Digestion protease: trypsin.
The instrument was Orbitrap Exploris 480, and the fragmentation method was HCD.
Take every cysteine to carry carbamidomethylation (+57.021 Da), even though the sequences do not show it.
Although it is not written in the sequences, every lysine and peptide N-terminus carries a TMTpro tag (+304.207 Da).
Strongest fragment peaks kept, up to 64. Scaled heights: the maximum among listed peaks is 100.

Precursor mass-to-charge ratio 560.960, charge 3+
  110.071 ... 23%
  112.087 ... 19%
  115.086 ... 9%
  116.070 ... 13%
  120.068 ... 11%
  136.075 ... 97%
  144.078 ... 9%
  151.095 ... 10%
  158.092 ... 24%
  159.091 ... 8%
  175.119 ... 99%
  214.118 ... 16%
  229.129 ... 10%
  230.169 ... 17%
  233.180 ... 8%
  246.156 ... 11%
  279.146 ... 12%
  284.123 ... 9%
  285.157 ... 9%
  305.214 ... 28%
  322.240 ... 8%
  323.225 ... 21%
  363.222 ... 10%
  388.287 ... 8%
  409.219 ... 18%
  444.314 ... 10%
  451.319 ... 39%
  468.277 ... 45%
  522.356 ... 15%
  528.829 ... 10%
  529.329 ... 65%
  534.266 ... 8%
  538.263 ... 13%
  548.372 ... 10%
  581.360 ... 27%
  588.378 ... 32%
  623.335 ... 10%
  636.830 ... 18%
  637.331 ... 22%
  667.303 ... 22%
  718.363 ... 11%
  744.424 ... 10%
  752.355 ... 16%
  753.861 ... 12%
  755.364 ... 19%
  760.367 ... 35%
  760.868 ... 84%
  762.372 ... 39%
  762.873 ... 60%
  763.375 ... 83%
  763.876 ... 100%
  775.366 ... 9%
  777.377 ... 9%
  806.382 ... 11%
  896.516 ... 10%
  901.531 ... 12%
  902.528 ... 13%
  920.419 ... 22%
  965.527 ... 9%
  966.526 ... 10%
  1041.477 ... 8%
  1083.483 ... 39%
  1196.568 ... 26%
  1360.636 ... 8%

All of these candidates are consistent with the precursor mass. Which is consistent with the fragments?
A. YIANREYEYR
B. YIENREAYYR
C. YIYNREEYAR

YIYNREEYAR, candidate C. The matched b and y ions number 3 for A, 3 for B and 10 for C.

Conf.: confident, 99%
Fragment annotation: {"R-NH3 immonium": 112.087, "Y immonium": 136.075, "y1-NH3": 158.092, "y1": 175.119, "y2-NH3": 229.129, "y2": 246.156, "cleaved tag": 305.214, "y3": 409.219, "b1": 468.277, "y4": 538.263, "b2": 581.360, "b7^2": 636.830, "b7^2 13C": 637.331, "y5": 667.303, "b8^2": 718.363, "b3": 744.424, "y6-NH3": 806.382, "y7-NH3": 920.419, "y8-NH3": 1083.483, "y9-NH3": 1196.568}